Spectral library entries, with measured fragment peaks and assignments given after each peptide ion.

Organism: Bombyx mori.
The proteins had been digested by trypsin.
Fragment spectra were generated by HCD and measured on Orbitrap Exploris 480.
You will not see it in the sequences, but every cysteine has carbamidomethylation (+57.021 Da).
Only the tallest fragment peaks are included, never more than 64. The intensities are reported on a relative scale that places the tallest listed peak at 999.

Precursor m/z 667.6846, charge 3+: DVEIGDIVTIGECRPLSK
159.0926	120	?
169.0983	44	?
169.1349	36	?
175.1201	65	?
183.1503	29	?
185.1660	32	internal IV-CO
187.1090	999	a2
187.1450	79	internal TI-CO
197.1297	105	internal TI-H2O
201.1248	76	internal VT
213.1615	27	internal IV
214.1562	32	?
215.1042	364	b2
215.1404	124	internal TI
225.1251	45	internal EI-H2O
229.1189	39	internal VE
234.1475	37	y2
242.1507	36	?
243.1344	27	internal EI
286.1415	184	internal IGD
299.1405	53	?
344.1473	199	b3
369.1792	40	?
371.2337	37	internal VTIG
385.2113	52	internal GDIV
391.2383	30	?
397.1734	73	?
415.1846	46	internal EIGD
444.2855	28	y4
468.2485	40	?
469.7793	30	?
482.2642	49	?
486.2601	38	?
510.2603	25	?
530.2866	25	y9++
549.8065	36	?
559.3625	34	?
580.8127	77	y10++
581.3223	63	?
630.3475	66	y11++
659.3505	42	?
672.4478	64	?
676.3825	48	?
686.8943	33	y12++
760.4197	71	y6
765.4354	48	?
772.9147	88	y14++
801.4932	101	?
818.3875	27	?
829.4609	33	y15++
889.4649	40	y7
892.4611	26	?
893.4688	42	?
894.4733	55	?
929.4676	28	?
938.5499	67	?
946.4838	377	y8
1001.5460	27	?
1006.5443	25	?
1007.5579	27	?
1059.5706	153	y9
1098.6011	33	?
1160.6182	318	y10
1259.6886	129	y11
ID confidence: firm, 99%